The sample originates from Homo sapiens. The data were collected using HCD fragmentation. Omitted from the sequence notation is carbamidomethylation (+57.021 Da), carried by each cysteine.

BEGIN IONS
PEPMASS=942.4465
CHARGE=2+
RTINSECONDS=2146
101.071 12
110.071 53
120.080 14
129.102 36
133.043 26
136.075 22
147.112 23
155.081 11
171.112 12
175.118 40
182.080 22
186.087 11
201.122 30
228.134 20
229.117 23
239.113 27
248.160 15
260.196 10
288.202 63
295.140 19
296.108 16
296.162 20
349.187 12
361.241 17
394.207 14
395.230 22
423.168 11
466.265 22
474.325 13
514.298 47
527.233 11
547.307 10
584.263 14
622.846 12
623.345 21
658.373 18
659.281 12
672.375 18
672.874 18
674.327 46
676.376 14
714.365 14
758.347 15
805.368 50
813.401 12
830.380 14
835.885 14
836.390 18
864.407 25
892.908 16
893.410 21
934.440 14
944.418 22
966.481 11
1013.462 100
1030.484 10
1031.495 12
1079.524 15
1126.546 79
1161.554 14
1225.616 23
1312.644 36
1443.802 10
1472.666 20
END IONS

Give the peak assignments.
175.118 (y1), 288.202 (y2), 514.298 (y4), 674.327 (y5), 805.368 (y6), 1013.462 (y8), 1126.546 (y9), 1225.616 (y10), 1312.644 (y11), 1472.666 (y12), 835.885 (y14^2+), 864.407 (y15^2+), 892.908 (y16^2+), 659.281 (b7), 758.347 (b8), 1079.524 (b11), 394.207 (b5-18), 129.102 (a2), 155.081 (internal-GP), 110.071 (imm(H)), 133.043 (imm(C(cam))), 836.390 (y14^2+ iso1), 893.410 (y16^2+ iso1)

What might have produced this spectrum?
VGGPTCSVIAHMCPEIR
Confidence: 99%

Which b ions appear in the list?
b7, b8 and b11.

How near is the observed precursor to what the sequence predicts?
Calc. m/z 942.4499, error -3.6 ppm.

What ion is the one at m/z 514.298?
m/z 514.298 is due to y4, that is, the last 4 residues (PEIR), charge 1+.

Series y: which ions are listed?
y1, y2, y4, y5, y6, y8, y9, y10, y11, y12, y14, y15 and y16.